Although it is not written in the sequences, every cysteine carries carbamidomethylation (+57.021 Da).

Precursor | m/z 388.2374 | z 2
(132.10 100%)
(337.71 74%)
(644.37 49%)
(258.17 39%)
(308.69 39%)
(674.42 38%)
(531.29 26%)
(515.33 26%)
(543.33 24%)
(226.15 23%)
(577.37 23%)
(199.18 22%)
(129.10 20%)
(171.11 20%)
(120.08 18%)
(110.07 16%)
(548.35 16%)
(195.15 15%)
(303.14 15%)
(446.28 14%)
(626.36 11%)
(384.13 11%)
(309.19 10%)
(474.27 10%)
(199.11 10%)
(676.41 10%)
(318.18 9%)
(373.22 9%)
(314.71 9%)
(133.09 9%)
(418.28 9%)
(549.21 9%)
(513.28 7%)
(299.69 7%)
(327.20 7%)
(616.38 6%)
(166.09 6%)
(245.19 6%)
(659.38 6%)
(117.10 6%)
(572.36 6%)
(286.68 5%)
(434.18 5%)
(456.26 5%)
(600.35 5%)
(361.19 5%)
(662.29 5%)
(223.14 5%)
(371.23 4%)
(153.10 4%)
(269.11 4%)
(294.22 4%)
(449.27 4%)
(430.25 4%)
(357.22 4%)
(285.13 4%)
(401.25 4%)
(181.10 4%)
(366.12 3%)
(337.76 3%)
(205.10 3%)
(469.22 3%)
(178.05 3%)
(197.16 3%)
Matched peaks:
ion	m/z
immonium F	120.08
y1	132.10
a2	171.11
b2-H2O	181.10
b2	199.11
internal FG	205.10
internal PK	226.15
y2	245.19
b3-H2O	309.19
internal FGL	318.18
b3	327.20
y6^2+	337.71
internal PKF	373.22
internal PKFG	430.25
a4	446.28
y4	449.27
b4-H2O	456.26
b4	474.27
b5-H2O	513.28
b5	531.29
internal PKFGL	543.33
y5	577.37
a6	616.38
b6-H2O	626.36
b6	644.37
y6	674.42
Peptide: TPKFGLL, probability 99%
PTMs: none | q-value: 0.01 | Protein's organism: Homo sapiens | Observed mass: 774.460 Da | Order not shown by the fragments: none

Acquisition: The sample under study is from Homo sapiens. Experimental condition: material: prefrontal cortex, sarkosyl-insoluble filament extract; clinical group: FTLD-TDP type C; extract: sarkosyl-insoluble, chymotrypsin digest; fraction: 4. Proteolysis was carried out with chymotrypsin. The instrument was Q Exactive Plus, and the fragmentation method was HCD.